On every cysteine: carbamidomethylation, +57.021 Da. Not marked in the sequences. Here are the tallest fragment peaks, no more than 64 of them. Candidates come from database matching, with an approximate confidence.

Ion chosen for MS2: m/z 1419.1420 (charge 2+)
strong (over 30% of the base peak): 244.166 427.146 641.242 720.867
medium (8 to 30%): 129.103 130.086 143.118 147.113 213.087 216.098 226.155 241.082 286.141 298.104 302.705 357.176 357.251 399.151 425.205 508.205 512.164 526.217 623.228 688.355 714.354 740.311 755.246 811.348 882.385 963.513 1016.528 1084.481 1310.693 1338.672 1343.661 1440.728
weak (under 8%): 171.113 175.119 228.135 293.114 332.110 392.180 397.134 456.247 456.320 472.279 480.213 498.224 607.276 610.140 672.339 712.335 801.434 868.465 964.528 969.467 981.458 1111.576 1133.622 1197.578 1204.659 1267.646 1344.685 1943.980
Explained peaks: 244.166 -> y2+, 129.103 -> y1-H2O+, 357.251 -> y3+, 147.113 -> y1+, 226.155 -> y2-H2O+, 1440.728 -> y13+, 688.355 -> y6+, 1343.661 -> y12+, 216.098 -> GAS internal, 425.205 -> PPTE internal, 1016.528 -> y9+, 130.086 -> y1-NH3+, 472.279 -> y4+, 332.110 -> SED internal, 801.434 -> y7+
Top hit: PGASLGAAPDSDDENPPTESQLSEDLPK - 0.90
PTMs: none; Calculated monoisotopic mass: 2836.2887 Da; Matched intensity: 31%; Protein: Importin subunit alpha (NCU01249, Q1K6K3); Taxon: Neurospora crassa; Stretches of unproven order: P1-N15, P17-E19, S20-Q21, S23-E24

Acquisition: Sample organism: Neurospora crassa. The sample: strain: FGSC 2489; genotype: wild type; medium: Vogel's salts, pre-grown on 2% sucrose; treatment: D-glucose; dose: 2 mM; time: 2 minute; extract: IMAC phosphopeptide enrichment. Digested with trypsin. MS/MS acquired on Q Exactive.